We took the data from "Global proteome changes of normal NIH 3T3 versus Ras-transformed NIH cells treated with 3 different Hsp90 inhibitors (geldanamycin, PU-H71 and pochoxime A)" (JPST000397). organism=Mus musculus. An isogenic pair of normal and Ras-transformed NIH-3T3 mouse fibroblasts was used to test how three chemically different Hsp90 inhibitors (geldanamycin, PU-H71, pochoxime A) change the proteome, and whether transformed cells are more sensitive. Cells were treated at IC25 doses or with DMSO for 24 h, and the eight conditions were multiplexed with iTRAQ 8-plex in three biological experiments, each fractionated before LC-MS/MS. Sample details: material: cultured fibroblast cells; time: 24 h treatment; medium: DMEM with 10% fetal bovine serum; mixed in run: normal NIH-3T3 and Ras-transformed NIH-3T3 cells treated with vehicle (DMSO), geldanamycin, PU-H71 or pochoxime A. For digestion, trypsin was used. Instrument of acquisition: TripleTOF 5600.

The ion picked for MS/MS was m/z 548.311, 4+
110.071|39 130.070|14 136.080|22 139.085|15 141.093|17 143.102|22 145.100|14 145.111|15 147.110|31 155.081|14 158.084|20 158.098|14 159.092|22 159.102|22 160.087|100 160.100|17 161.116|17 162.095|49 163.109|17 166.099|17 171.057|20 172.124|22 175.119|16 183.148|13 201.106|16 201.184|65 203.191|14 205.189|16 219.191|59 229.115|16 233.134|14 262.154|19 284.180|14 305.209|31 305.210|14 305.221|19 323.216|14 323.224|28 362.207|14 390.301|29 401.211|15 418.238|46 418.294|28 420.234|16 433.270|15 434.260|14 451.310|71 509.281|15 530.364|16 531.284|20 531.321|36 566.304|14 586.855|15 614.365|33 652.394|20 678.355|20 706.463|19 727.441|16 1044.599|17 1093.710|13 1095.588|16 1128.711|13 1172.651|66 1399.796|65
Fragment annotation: 175.119 (y1), 418.238 (y4), 531.321 (y5), 678.355 (y6), 433.270 (b1), 1044.599 (b7), 1172.651 (b9), 1399.796 (b11), 401.211 (y4-NH3), 201.106 (y4-NH3 2+), 727.441 (y7-CH4SO), 305.210 (tag ion)
Peptide call: [iTRAQ8plex]-QISRPSAAGINLM[Oxidation]IGSVR
Confidence in the match: 90%
Modified residues: an iTRAQ 8-plex tag on the N-terminus and oxidation on M13
Formula: C86[13C]7H164N29[15N]O28S
Monoisotopic mass: 2189.2257 Da
Explained intensity: 22%
Backbone bonds with an ion: 8 of 17
Species: Mus musculus
Observed mass: 2189.215 Da
Residues the ladder does not order: I2-A7, A8-G9, I10-N11, G15-V17